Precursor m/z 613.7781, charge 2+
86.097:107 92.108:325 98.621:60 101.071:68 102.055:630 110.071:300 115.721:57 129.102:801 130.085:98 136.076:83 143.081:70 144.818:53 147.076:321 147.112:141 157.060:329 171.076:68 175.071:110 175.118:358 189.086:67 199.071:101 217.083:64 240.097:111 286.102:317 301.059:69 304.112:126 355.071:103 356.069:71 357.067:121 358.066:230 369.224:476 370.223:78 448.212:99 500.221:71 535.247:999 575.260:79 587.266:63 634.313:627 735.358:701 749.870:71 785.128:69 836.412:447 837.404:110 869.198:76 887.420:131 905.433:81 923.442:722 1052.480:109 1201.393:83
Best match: SSESTTVSASDR
Match confidence: 99%
Chemical formula: C46H79N15O24
Mass error: -0.5 ppm
Explained intensity: 60%
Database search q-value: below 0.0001
Protein match: MACPF domain-containing protein (MEDL_29514, A0A8S3SBE6)
Protein's organism: Mytilus edulis
Observed mass: 1225.542 Da
Stretches of unproven order: A9-D11
Assignments: y_1 at 175.118; y_4 at 448.212; y_5 at 535.247; y_6 at 634.313; y_7 at 735.358; y_8 at 836.412; y_9 at 923.442; y_10 at 1052.480; b_2 at 175.071; b_3 at 304.112; y_9-18 at 905.433; b_2-18 at 157.060; b_3-18 at 286.102; a_2 at 147.076; int. ST-18 at 171.076; int. ST at 189.086; int. SE-18 at 199.071; int. SE at 217.083; Imm-E at 102.055

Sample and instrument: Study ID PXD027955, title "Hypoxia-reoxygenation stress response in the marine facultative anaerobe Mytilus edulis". organism=Mytilus edulis. Experimental condition: material: digestive gland mitochondria; extract: phosphoprotein enrichment; treatment: normoxic control. Enzyme used for proteolysis: trypsin. Mass spectrometer used: Q Exactive.